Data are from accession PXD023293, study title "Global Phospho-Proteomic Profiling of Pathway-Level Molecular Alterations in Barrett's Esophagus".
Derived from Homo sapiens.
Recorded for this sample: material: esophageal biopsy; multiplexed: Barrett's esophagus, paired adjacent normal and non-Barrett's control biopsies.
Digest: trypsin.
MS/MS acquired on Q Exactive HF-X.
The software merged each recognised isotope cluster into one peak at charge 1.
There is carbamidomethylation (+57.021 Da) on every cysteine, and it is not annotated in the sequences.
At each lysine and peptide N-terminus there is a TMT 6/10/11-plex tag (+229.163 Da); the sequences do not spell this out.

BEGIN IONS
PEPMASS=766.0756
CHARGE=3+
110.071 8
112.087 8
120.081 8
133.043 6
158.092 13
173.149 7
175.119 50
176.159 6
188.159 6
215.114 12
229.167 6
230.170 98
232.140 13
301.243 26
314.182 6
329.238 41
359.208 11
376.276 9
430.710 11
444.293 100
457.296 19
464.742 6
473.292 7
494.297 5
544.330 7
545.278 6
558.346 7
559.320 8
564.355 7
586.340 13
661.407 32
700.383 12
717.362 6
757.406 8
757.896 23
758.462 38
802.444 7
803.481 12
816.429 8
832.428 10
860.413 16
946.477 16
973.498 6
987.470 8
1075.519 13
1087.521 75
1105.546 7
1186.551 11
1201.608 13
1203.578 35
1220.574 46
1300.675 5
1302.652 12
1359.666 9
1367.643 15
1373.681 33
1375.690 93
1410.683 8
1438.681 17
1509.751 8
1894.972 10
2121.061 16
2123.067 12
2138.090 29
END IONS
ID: EAAKEICSEFRDQVR [0.85]
Formula: C92[13C]8H164N26[15N]2O31S
Calculated monoisotopic mass: 2295.2047 Da
Mass error: +0.1 ppm
Bonds covered: 5 of 14
Taxon: Homo sapiens
Peaks accounted for: {"112.087": "R-NH3 immonium", "120.081": "F immonium", "133.043": "C(cam) immonium", "158.092": "y(1)-NH3", "175.119": "y(1)", "230.170": "tag ion", "359.208": "b(1)", "473.292": "a(3)", "494.297": "b(5)++", "1438.681": "y(11)", "1894.972": "b(12)"}